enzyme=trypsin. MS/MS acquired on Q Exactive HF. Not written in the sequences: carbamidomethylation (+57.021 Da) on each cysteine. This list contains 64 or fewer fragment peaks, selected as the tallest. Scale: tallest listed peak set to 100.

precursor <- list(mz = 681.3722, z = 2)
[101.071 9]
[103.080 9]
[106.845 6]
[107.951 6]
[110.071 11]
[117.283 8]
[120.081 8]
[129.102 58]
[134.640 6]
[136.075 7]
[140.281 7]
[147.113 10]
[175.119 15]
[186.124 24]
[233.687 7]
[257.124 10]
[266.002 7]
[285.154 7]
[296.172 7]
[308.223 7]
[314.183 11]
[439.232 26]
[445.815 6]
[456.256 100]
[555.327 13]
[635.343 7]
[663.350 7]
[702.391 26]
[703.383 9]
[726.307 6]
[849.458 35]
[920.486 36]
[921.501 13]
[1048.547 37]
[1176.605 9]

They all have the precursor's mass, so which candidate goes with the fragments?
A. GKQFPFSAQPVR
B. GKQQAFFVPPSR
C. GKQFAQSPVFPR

Answer: B (GKQQAFFVPPSR).

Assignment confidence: 99%
Explained peaks: 456.256 (y4), 1048.547 (y9), 920.486 (y8), 849.458 (y7), 439.232 (y4-17), 702.391 (y6), 186.124 (b2), 175.119 (y1), 555.327 (y5), 314.183 (b3), 257.124 (internal QQ), 1176.605 (y10), 101.071 (Imm-Q), 120.081 (Imm-F), 296.172 (b3-18)